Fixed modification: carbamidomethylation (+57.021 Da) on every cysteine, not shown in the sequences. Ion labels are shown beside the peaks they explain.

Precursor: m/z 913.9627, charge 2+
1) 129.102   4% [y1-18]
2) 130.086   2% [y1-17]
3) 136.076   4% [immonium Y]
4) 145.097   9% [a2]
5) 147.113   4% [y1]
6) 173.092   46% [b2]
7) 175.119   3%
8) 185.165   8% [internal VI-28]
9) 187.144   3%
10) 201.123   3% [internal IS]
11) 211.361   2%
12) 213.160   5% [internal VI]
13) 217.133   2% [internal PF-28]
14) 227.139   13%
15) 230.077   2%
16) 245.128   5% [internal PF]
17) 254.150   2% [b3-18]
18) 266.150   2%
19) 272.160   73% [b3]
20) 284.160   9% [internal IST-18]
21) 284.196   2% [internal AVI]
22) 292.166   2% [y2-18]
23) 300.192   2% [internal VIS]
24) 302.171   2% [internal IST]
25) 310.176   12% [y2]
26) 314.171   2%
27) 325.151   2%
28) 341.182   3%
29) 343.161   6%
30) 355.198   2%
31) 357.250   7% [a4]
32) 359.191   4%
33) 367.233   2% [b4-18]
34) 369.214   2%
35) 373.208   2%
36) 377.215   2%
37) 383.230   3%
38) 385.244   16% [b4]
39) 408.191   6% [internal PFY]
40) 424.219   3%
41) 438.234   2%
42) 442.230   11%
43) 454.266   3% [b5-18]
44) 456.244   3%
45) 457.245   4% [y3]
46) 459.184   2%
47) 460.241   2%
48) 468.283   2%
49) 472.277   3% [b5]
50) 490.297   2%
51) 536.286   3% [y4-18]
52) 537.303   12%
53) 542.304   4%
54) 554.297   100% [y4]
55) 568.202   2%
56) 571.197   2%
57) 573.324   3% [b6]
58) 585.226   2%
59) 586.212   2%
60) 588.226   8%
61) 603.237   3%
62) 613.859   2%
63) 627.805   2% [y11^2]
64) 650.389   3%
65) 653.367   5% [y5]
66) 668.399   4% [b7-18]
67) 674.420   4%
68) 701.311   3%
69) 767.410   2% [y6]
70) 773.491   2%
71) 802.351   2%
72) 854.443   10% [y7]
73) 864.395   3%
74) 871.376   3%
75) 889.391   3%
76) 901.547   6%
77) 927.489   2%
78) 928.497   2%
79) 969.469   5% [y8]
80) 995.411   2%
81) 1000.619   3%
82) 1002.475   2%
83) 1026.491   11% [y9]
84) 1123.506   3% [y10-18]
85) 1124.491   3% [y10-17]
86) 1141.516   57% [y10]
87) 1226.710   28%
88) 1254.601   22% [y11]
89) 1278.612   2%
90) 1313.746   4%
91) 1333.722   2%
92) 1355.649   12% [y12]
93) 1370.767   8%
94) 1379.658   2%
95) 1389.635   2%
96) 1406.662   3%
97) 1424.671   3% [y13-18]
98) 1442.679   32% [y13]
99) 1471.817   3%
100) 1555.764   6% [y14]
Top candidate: TAVISTIN[+0.9840]GDSNVPFYK (prob. 99%)
Precursor error: +0.6 ppm | Share of listed intensity explained: 71% | Backbone bonds with an ion: 15 of 16 | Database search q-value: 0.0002 | Neutral mass: 1825.911 Da | Stretches of unproven order: T1-A2

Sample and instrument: Sample organism: Cupriavidus necator H16. The sample: strain: H16 (DSM 428); genome: GCA_000009285.2; material: whole cells; setting: chemostat steady state; medium: minimal medium, ammonium limitation (fructose carbon source); dilution rate: 0.20 per hour. The proteins had been digested by trypsin. The fragmentation method was HCD, and the measurements were made on Q Exactive HF.